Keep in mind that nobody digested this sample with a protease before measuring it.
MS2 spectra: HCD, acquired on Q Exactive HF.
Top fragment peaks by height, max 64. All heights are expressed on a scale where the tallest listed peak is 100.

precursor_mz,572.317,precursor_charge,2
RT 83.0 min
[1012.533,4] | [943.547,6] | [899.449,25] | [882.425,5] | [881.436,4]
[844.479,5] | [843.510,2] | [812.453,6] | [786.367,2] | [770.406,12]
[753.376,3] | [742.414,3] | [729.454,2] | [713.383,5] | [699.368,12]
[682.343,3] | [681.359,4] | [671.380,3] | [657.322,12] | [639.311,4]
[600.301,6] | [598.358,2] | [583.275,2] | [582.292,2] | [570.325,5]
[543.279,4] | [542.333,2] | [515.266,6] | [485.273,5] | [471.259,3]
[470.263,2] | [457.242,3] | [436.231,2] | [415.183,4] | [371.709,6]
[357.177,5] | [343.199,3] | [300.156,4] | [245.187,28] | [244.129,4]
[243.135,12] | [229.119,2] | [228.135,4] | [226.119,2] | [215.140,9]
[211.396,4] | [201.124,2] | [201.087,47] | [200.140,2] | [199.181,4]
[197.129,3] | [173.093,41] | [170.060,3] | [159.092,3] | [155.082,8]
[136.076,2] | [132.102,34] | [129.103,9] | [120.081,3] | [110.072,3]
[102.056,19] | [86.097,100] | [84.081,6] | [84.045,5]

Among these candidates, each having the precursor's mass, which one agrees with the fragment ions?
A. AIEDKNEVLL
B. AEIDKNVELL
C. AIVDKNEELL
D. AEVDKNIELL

D
Matched ions (b and y): 4 for A, 7 for B, 5 for C and 13 for D.

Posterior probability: 99%
Fragment matches:
84.045  Imm-E-H2O
84.081  Imm-K-NH3
86.097  Imm-L/I
102.056  Imm-E
132.102  y1
173.093  a2
200.140  int NI-CO
201.087  b2
201.124  int EV-CO
215.140  int IE-CO
228.135  int NI
229.119  int EV
243.135  int IE
244.129  int DK
245.187  y2
300.156  b3
343.199  int VDK
357.177  int NIE
415.183  b4
457.242  int VDKN
470.263  int NIEL
471.259  int DKNI
485.273  int KNIE
543.279  b5
639.311  b6-H2O
657.322  b6
729.454  y6
742.414  a7
753.376  b7-NH3
770.406  b7
844.479  y7
881.436  b8-H2O
882.425  b8-NH3
899.449  b8
943.547  y8
1012.533  b9